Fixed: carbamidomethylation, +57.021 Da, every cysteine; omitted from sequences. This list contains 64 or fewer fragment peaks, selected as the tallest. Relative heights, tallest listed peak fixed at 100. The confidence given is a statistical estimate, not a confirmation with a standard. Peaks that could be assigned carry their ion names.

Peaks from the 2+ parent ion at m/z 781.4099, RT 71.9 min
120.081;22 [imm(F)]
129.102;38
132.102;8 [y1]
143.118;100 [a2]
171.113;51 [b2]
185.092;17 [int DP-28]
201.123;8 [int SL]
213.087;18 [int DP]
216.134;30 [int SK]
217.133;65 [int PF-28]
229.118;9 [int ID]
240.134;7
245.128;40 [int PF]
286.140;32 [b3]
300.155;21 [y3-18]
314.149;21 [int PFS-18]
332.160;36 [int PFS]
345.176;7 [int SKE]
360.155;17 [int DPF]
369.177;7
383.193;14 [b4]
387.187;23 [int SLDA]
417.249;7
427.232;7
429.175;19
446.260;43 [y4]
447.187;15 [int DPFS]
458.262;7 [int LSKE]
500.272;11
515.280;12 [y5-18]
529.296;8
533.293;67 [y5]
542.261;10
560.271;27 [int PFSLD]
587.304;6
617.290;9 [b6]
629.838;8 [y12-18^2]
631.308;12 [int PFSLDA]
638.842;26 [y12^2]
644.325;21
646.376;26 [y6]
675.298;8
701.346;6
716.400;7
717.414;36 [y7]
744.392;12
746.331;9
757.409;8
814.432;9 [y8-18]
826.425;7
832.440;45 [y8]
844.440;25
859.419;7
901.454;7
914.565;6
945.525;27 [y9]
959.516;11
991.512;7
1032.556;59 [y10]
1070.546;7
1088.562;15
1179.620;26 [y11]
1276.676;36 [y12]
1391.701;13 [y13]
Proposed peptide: GIDPFSLDALSKEGI - confident, 99%
Mods: none | Formula: C70H112N16O24 | Calculated mass: 1560.8035 Da | Bond coverage: 11 of 14 | Source protein: T-complex protein 1 subunit zeta (CCT6A, P40227) | Protein positions: 296-310 | Organism: Homo sapiens | Order not fixed by the main ion series: G1-I2, K12-G14

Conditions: The biological source of the sample is Homo sapiens. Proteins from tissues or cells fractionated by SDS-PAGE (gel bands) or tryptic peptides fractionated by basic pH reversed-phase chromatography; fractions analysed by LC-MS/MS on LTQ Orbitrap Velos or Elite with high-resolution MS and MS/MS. Experimental condition: clinical group: histologically normal; time: adult; material: natural killer cells; extract: basic reversed-phase peptide fractionation; method: basic reversed-phase fractionation, LTQ Orbitrap Elite; fraction: 02. Fragmentation type: HCD.